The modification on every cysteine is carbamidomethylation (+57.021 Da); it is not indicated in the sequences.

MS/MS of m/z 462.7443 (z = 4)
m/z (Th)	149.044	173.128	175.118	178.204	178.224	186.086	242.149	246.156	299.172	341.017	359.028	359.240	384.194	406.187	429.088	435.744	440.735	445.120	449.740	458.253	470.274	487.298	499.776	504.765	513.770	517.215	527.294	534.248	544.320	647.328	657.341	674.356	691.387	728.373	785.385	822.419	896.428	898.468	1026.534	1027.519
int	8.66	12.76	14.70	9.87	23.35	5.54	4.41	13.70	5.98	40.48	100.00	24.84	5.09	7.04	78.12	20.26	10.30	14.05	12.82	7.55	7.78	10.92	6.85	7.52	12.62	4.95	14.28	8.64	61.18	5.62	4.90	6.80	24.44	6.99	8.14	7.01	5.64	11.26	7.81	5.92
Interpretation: REK[+114.0429]EAGLQMFGQLAR
Match probability: 99%
Theoretical neutral mass: 1846.9472 Da | Share of listed intensity explained: 44% | Protein: Ubiquitin conjugation factor E4 A (UBE4A, Q14139) | Residues the ladder does not order: R1-A5
Assignments: y1 at 175.118, int(GQ) at 186.086, int(LQ) at 242.149, y2 at 246.156, int(GLQ) at 299.172, y3 at 359.240, b6-H2O(2+) at 384.194, b7-H2O(2+) at 440.735, b7(2+) at 449.740, y4-NH3 at 470.274, y4 at 487.298, b8-H2O(2+) at 504.765, b8(2+) at 513.770, y5-NH3 at 527.294, y5 at 544.320, y6-NH3 at 674.356, y6 at 691.387, b5 at 728.373, b6 at 785.385, y7 at 822.419, b7 at 898.468, b8 at 1026.534

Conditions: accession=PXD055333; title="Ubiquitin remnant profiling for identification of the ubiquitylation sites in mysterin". The sample was sourced from Homo sapiens. Sample conditions: strain: HEK293T; material: cells; genotype: mysterin RING finger mutant (H4014N) overexpression; extract: K-ε-GG ubiquitin remnant peptide enrichment. The peptides result from digestion with trypsin. Instrument: Orbitrap Fusion Lumos; fragmentation: HCD.